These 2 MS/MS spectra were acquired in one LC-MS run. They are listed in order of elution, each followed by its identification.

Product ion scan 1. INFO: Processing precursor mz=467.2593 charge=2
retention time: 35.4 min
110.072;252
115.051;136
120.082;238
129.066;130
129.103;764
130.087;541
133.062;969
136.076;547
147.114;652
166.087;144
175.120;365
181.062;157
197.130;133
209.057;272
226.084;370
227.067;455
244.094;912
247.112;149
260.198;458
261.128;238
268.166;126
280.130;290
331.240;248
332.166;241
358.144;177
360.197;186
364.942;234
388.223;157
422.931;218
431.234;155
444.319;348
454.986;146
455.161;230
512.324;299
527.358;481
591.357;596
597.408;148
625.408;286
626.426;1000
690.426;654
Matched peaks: y1 +K 147.114 | y2 +L 260.198 | y4 +LA 444.319 | y5 +M(+15.99) 591.357 | y6 +V 690.426 | b2 +DQ 244.094 | y1-H2O 129.103 | y1-NH3 130.087 | y5-CH4SO 527.358 | y6-CH4SO 626.426 | b2-H2O 226.084 | b2-NH3 227.067 | int M(+15.99)LA 332.166 | int VM(+15.99)L 360.197 | int VM(+15.99)LA 431.234
Leading candidate: DQVM(+15.99)LALK
P(correct): 99%
Alternative assignments: none close
Modified residues: oxidation on M4
Calculated monoisotopic mass: 932.5001 Da
Precursor error: +4.2 ppm
Matched intensity: 55%
Bonds covered: 5 of 7
Source protein: Thyroid receptor-interacting protein 11 (TRIP11, Q15643)

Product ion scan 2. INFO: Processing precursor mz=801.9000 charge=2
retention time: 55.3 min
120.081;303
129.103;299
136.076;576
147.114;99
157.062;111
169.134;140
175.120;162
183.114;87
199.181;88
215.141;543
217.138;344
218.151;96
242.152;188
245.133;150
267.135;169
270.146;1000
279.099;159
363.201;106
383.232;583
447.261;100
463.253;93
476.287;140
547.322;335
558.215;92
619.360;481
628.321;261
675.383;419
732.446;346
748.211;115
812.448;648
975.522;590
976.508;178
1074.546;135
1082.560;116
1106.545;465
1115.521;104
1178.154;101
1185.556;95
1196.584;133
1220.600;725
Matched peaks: y1 +R 175.120 | y3 +ST 363.201 | y4 +L 476.287 | y5 +A 547.322 | y6 +Q 675.383 | y7 +H 812.448 | y9 +MY 1106.545 | y10 +N 1220.600 | b1 +(+42.01)-N 157.062 | b2 +L 270.146 | b3 +L 383.232 | b5 +NM 628.321 | a2 242.152 | Imm-Y 136.076
Leading candidate: (+42.01)-NLLNMYHQALSTR
P(correct): 90%
Alternative assignments: none close
Modified residues: acetylation on the N-terminus
Calculated monoisotopic mass: 1601.7984 Da
Precursor error: -8.1 ppm
Matched intensity: 53%
Bonds covered: 11 of 12
Source protein: Exocyst complex component 3 (EXOC3, O60645)

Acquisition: Sample origin: Homo sapiens. Protein cleavage by trypsin. Fragment ions were generated by HCD.